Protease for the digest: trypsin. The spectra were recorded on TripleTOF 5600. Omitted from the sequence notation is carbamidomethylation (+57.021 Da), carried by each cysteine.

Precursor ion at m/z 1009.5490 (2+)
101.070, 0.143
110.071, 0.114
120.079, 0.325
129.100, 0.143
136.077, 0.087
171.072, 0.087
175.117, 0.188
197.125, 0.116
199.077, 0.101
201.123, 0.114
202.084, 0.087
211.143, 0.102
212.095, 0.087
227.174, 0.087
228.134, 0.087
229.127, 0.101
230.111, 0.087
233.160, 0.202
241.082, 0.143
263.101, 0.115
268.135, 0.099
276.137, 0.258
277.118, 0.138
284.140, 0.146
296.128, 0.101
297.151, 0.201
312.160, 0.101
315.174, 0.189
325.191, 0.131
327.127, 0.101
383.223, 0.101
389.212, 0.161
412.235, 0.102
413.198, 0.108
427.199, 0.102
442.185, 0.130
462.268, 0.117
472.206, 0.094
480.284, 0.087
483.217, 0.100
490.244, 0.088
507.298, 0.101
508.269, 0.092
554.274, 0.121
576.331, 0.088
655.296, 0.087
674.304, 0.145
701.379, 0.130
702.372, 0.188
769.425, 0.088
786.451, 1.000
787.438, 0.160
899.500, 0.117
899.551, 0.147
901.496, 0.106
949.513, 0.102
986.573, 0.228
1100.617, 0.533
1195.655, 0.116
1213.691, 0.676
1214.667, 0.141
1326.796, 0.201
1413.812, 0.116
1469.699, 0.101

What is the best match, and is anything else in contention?
LFQESSILNSLPLNSLSR [very strong, 99%]

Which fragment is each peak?
y7 786.451
y11 1213.691
y10 1100.617
immonium F 120.079
y9 986.573
y12 1326.796
y1 175.117
b3 389.212
b6-H2O 674.304
internal PLN 325.191
y4 462.268
y13 1413.812
y7-NH3 769.425